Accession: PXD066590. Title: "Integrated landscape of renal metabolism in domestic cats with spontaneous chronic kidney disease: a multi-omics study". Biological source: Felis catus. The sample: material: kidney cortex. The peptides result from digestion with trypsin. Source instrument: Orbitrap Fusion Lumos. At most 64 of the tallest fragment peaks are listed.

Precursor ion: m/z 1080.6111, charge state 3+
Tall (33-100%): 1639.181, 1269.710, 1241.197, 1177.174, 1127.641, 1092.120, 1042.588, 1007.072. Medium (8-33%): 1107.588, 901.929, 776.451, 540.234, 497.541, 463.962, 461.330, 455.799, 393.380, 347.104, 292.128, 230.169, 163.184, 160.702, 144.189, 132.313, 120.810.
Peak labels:
1007.07 b17++
1042.59 b18++
1092.12 b19++
1127.64 b20++
1177.17 b21++
1241.20 b22++
1269.71 b23++
292.13 int(YQ)
230.17 intact tag
Candidate: AAYQVAALPK[+229.1629]GSRVEIEAVAVQGPLTTASL (confidence 0.60)
Precursor neutral mass: 3238.811 Da